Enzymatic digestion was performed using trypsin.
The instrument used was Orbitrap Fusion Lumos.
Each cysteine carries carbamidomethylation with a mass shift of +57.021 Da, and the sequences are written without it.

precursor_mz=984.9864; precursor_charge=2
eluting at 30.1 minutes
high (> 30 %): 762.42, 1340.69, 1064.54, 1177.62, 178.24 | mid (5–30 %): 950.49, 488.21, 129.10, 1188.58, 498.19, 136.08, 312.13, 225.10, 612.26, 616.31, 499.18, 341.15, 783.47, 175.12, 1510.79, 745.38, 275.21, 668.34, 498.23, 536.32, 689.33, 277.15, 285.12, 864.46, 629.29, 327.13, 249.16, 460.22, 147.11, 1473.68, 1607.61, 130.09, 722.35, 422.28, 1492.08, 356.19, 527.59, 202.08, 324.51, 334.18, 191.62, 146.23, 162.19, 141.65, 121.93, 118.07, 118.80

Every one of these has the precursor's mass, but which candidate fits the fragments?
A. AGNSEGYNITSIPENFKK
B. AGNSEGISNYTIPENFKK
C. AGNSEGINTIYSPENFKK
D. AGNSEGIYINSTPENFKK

D, which is AGNSEGIYINSTPENFKK. b and y ions matched in the spectrum: 6 for A, 8 for B, 8 for C and 11 for D.

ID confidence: almost certain, 99%
Peak identities: y1-18 (129.10), y1-17 (130.09), imm(Y) (136.08), y1 (147.11), int. NS (202.08), b3-18 (225.10), int. IY-28 (249.16), y2 (275.21), int. IY (277.15), b4-18 (312.13), int. GIY (334.18), int. PEN (341.15), y3 (422.28), int. PENF (488.21), b6-18 (498.19), b6-17 (499.18), y4 (536.32), b7-17 (612.26), int. PENFK (616.31), b7 (629.29), y6-17 (745.38), y6 (762.42), y8 (950.49), y9 (1064.54), y10 (1177.62), y11 (1340.69), y13 (1510.79)